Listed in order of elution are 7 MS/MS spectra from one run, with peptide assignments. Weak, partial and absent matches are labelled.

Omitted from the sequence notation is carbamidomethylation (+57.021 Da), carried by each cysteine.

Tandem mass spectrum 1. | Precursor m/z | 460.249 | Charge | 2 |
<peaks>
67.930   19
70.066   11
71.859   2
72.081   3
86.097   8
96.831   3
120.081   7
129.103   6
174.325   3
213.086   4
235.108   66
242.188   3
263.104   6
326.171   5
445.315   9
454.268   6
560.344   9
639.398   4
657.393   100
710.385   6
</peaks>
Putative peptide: DFPDLKGK, 90%
Mods: none
Molecular formula: C42H66N10O13
Monoisotopic mass: 918.4811 Da
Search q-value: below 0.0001
Matched peaks: y6 (657.393) | a2 (235.108) | immonium P (70.066) | y4 (445.315) | y5 (560.344) | immonium L/I (86.097) | immonium F (120.081) | y1-H2O (129.103) | b2 (263.104) | PDLK internal (454.268) | PDL internal (326.171) | PD internal (213.086) | LK internal (242.188)

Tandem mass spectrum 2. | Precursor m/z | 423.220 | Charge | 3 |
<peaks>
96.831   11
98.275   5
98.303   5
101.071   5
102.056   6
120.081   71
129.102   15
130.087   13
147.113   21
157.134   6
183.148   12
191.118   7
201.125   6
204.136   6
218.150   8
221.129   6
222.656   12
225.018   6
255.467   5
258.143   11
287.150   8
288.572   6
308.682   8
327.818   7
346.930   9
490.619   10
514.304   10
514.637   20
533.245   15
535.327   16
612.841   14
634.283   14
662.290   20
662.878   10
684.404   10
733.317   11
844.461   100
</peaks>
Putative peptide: FRNDEAFLQK, 90%
Mods: none
Molecular formula: C57H86N16O17
Monoisotopic mass: 1266.6357 Da
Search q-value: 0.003
Matched peaks: immonium F (120.081) | y1 (147.113) | b5 (662.290) | y4 (535.327) | y1-H2O (129.102) | b4 (533.245) | y1-NH3 (130.087) | b6 (733.317) | y2-NH3 (258.143) | b2-NH3 (287.150) | immonium E (102.056) | immonium Q (101.071)

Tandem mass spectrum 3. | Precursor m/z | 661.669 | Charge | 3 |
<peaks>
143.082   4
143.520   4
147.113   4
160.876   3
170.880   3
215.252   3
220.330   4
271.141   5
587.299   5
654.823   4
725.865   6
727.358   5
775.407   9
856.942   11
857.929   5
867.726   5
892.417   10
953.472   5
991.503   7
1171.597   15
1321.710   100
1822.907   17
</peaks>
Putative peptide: AAQYVAAHPGEVCPAKWK, 90%
Mods: only the fixed ones
Molecular formula: C90H135N25O24S
Monoisotopic mass: 1981.9833 Da
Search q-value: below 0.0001
Matched peaks: y16-H2O (1822.907) | y10 (1171.597) | y15++ (856.942) | b9-NH3 (892.417) | y14++ (775.407) | y13++ (725.865) | b3 (271.141) | y11++ (654.823) | b2 (143.082) | y1 (147.113)

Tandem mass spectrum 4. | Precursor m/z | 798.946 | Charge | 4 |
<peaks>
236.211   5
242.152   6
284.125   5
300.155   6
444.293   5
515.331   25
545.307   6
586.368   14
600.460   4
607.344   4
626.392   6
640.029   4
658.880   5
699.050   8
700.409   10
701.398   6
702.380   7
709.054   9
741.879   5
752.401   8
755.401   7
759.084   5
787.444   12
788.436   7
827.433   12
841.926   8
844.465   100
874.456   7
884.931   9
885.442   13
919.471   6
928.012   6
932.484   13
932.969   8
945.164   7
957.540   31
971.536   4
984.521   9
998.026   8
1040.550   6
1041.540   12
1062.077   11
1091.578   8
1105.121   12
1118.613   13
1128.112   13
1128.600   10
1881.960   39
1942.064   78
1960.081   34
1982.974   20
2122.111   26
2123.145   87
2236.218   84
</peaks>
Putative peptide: KLPADMVIIASHRPDITTYLLGSNAAAVVR, 90%
Mods: none
Molecular formula: C142H238N40O41S
Monoisotopic mass: 3191.7489 Da
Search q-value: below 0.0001
Matched peaks: y9 (844.465) | b19 (2123.145) | b20 (2236.218) | b18-H2O (1942.064) | b18 (1960.081) | y10 (957.540) | y5 (515.331) | y6 (586.368) | b20++ (1118.613) | y8 (787.444) | y9-NH3 (827.433) | b19++ (1062.077) | y7 (700.409) | y28+++ (984.521) | AAV internal (242.152) | y4 (444.293) | y13-H2O++ (658.880) | PAD internal (284.125) | b18-H2O++ (971.536)

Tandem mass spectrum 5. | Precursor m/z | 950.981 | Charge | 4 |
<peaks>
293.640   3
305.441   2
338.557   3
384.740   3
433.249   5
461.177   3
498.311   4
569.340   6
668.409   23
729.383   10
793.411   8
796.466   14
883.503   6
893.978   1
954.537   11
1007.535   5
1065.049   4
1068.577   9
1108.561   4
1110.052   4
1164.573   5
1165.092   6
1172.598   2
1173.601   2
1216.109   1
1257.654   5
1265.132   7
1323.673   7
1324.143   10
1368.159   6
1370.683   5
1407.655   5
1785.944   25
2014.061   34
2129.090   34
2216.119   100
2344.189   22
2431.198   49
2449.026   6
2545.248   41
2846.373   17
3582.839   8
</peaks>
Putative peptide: VRELAVQSANSTNSQSDLDSIQAEITQRLNEIDR, 90%
Mods: none
Molecular formula: C155H262N50O61
Monoisotopic mass: 3799.8937 Da
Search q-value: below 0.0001
Matched peaks: b21 (2216.119) | y21 (2431.198) | y22 (2545.248) | y18 (2129.090) | y17 (2014.061) | y15 (1785.944) | b6 (668.409) | y20 (2344.189) | b7 (796.466) | b9 (954.537) | b14++ (729.383) | b10 (1068.577) | b15++ (793.411) | y23++ (1323.673) | b5 (569.340) | b8 (883.503) | b13 (1370.683) | b8-H2O++ (433.249) | y17++ (1007.535) | b21++ (1108.561) | y18++ (1065.049) | b4 (498.311) | y20++ (1172.598) | y21++ (1216.109)

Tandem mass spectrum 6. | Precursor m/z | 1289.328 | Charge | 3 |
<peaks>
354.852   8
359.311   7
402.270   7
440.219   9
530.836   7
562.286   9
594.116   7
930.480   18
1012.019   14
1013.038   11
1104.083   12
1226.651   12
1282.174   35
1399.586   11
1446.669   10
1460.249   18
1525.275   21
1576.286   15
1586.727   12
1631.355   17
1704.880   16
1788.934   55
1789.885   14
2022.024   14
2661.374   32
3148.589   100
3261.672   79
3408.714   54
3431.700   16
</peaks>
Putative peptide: IENTFLTEEQVNQLALYAPQATVNRIDNYDVVGK, 50%; or IENTFLTDEQINQLALYAPQATVNRIDNYDVVGK, 40%
More than one sequence is compatible with the scan.
Matched peaks under the best match: y28 (3148.589) | y29 (3261.672) | y16 (1788.934) | y30 (3408.714) | y24 (2661.374) | y17++ (930.480) | y29++ (1631.355) | y30++ (1704.880) | y18++ (1012.019) | y20++ (1104.083) | b4-H2O (440.219) | y4 (402.270)

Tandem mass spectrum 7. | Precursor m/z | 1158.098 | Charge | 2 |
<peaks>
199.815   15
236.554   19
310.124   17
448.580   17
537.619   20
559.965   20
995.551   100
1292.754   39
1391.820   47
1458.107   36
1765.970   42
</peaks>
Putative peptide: MTGGGFGGCVVALIPEDLVPAVR, 60%
Matched peaks: y9 (995.551) | y13 (1391.820) | y12 (1292.754)

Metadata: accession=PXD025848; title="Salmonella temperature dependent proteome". Species of origin: Salmonella enterica subsp. enterica serovar Typhimurium str. 14028S. Conditions of this sample: strain: 14028s (NCTC 12023); genotype: wild type; material: whole cell lysate; treatment: growth temperature 20 °C; medium: LB medium. Cleaved with trypsin. Instrument: Q Exactive.